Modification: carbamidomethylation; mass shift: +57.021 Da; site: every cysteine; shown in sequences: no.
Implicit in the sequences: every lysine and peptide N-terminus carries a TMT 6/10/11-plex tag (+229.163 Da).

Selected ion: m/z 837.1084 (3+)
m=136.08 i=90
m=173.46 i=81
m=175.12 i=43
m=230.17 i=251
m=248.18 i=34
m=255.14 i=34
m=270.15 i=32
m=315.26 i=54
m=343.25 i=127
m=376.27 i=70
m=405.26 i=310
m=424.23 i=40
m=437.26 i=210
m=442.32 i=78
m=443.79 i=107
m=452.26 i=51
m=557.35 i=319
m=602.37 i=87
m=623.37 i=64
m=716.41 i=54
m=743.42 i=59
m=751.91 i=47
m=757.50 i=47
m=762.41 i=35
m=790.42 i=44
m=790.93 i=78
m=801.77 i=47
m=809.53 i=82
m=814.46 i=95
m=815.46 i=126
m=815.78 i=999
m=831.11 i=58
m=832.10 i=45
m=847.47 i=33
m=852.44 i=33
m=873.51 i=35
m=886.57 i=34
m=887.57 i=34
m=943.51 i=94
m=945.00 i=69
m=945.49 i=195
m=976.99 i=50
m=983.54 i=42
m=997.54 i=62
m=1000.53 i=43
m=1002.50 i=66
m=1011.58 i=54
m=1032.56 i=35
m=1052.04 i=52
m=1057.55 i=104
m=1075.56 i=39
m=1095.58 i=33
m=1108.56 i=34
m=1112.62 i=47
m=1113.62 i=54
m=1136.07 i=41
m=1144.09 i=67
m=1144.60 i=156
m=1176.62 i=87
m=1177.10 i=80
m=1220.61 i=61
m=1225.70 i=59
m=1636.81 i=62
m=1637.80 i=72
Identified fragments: 815.78 is precursor-CH4SO^3 | 557.35 is b3 | 405.26 is y5-CH4SO^2 | 230.17 is intact tag | 437.26 is y5^2 | 343.25 is b1 | 1057.55 is b8 | 814.46 is b5 | 943.51 is b6 | 136.08 is Y immonium | 1176.62 is y8 | 442.32 is b2 | 1636.81 is b13 | 997.54 is b14^2 | 1220.61 is b9 | 1225.70 is y9-CH4SO | 743.42 is b4 | 831.11 is precursor-H2O^3 | 1113.62 is y8-CH4SO M+1 | 315.26 is a1 | 1011.58 is y7-CH4SO | 452.26 is y4-CH4SO | 976.99 is y15^2 | 1112.62 is y8-CH4SO | 1000.53 is b7 | 175.12 is y1 | 1075.56 is y7 | 873.51 is y5 | 255.14 is y2-NH3
ID: LVDWAEGGYLTSDKPM(ox)PR
ID confidence: confident, 99%
Modified residues: oxidation on M16; Theoretical neutral mass: 2508.3088 Da; Error: -2.2 ppm; Share of listed intensity explained: 62%; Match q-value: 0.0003

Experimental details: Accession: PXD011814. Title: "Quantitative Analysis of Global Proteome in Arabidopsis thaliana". Organism of origin: Arabidopsis thaliana. Recorded for this sample: material: seedling. Protease: trypsin. Acquisition details: instrument Q Exactive, fragmentation HCD.